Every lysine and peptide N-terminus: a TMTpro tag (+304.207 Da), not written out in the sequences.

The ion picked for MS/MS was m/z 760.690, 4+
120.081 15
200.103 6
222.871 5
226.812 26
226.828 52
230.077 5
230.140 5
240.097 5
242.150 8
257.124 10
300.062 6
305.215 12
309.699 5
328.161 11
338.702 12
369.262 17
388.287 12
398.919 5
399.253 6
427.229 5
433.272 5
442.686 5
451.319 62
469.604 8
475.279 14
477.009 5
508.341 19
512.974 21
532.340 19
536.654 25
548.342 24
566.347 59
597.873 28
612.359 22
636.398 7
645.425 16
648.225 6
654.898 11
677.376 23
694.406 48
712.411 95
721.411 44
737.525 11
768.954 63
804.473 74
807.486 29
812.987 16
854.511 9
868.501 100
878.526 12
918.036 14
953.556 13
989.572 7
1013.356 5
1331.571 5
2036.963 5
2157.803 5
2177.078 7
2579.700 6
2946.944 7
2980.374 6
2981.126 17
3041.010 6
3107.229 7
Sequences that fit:
1. KPFNVNDLAQVAANAALQDK (0.99)
Modified residues: only the fixed ones
Explained intensity: 62%
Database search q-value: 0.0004
From protein: Histidinol-phosphate aminotransferase (hisC, P60998)
Position in protein: 256-275
Measured neutral mass: 3038.731 Da
Peak annotations:
120.081 15 immonium F
200.103 6 AQ internal
222.871 5 ?
226.812 26 ?
226.828 52 ?
230.077 5 ND internal
230.140 5 ?
240.097 5 ?
242.150 8 LQ internal
257.124 10 AAN internal
300.062 6 ?
305.215 12 intact tag
309.699 5 ?
328.161 11 NVN internal
338.702 12 y3-H2O++
369.262 17 b1++
388.287 12 ?
398.919 5 ?
399.253 6 ?
427.229 5 ?
433.272 5 ?
442.686 5 ?
451.319 62 y1+
469.604 8 ?
475.279 14 ?
477.009 5 ?
508.341 19 ?
512.974 21 ?
532.340 19 ?
536.654 25 ?
548.342 24 b4++
566.347 59 y2+
597.873 28 b5++
612.359 22 ?
636.398 7 ?
645.425 16 ?
648.225 6 ?
654.898 11 b6++
677.376 23 y3-NH3+
694.406 48 y3+
712.411 95 b7++
721.411 44 ?
737.525 11 ?
768.954 63 b8++
804.473 74 b9++
807.486 29 y4+
812.987 16 ?
854.511 9 ?
868.501 100 b10++
878.526 12 y5+
918.036 14 b11++
953.556 13 b12++
989.572 7 ?
1013.356 5 ?
1331.571 5 ?
2036.963 5 ?
2157.803 5 ?
2177.078 7 ?
2579.700 6 ?
2946.944 7 ?
2980.374 6 ?
2981.126 17 ?
3041.010 6 ?
3107.229 7 ?

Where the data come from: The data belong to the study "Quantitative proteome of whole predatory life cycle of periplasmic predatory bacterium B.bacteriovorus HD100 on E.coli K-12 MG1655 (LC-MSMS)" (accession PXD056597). The sample analysed here came from Bdellovibrio bacteriovorus HD100. The protease used was trypsin. MS/MS acquired on Orbitrap Fusion Lumos.